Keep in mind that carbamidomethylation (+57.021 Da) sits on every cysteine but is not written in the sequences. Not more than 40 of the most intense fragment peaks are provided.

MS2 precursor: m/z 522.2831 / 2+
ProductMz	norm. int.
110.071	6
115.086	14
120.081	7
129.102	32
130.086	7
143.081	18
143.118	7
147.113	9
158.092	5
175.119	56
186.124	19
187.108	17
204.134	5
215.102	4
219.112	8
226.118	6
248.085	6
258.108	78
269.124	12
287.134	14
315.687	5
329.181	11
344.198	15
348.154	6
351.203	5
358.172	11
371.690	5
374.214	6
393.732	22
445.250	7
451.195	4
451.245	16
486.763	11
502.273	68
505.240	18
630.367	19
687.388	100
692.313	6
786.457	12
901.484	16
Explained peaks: y1 = 175.119 | y3 = 374.214 | y4 = 445.250 | y5 = 502.273 | y6 = 630.367 | y6(2+) = 315.687 | y7 = 687.388 | y7(2+) = 344.198 | y8 = 786.457 | y8(2+) = 393.732 | y9 = 901.484 | y9(2+) = 451.245 | y10(2+) = 486.763 | b2 = 143.081 | b3 = 258.108 | y1-NH3 = 158.092 | a2 = 115.086 | internal-GK = 186.124 | internal-DV-CO = 187.108 | internal-DV = 215.102
Best hit: AADVGKGAAQR
Match confidence: very strong, 99%
Modifications: none
Elemental formula: C42H74N16O15
Theoretical neutral mass: 1042.5520 Da
Bond coverage: 9 of 10
Source protein: ADP/ATP translocase 1 (SLC25A4, P12235)
Position in protein: 142-152
Neutral mass: 1042.552 Da

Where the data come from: The material is from Homo sapiens. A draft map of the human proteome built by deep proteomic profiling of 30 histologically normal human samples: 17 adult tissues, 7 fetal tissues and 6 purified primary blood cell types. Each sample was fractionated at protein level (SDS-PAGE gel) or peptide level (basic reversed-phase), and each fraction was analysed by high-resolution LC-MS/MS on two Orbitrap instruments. The sample: clinical group: histologically normal; time: adult; material: heart; extract: SDS-PAGE gel protein fractionation; method: gel fractionation, LTQ Orbitrap Elite; fraction: 16. The technique used to fragment the peptides was HCD.